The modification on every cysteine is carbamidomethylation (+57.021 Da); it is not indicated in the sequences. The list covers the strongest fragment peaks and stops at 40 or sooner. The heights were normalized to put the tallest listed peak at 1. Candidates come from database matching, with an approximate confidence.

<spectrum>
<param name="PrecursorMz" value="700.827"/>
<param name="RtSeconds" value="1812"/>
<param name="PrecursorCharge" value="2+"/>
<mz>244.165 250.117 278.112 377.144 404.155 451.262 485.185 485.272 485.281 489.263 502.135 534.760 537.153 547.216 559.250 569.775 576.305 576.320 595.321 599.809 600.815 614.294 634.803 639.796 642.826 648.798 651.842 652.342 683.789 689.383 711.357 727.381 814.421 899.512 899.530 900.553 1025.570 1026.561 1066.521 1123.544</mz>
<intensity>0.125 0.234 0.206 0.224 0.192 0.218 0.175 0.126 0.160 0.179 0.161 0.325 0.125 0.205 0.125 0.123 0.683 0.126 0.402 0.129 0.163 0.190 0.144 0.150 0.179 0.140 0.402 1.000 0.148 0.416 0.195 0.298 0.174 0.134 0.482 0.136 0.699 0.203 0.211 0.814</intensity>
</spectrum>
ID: NYGS[+79.9663]PLISGSTPK
ID confidence: 99%
Theoretical neutral mass: 1399.6385 Da
Bond coverage: 7 of 12
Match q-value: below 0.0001
Protein match: Mediator of RNA polymerase II transcription subunit 1 (MED1, Q15648)
Position in protein: 1430-1442
Taxon: Homo sapiens
Neutral mass: 1399.639 Da
Residues whose order the peaks leave open: N1-Y2, P5-L6, G9-T11, P12-K13
Fragment annotation: y11 (1123.54) | y11-H3PO4 (1025.57) | y6 (576.31) | y7 (689.38) | precursor-H3PO4^2 (651.84) | b7-H3PO4 (727.38) | a2 (250.12) | y10 (1066.52) | b2 (278.11) | b4-H3PO4 (404.16) | b6-H3PO4 (614.29) | y5 (489.26) | b8-H3PO4 (814.42) | b4 (502.14) | y12-H2O^2 (634.80) | y9 (899.51) | y2 (244.17)

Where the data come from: The sample originates from Homo sapiens. The sample: strain: HEK293T; material: cell lysate; extract: TiO2 phosphopeptide enrichment. Digested with trypsin.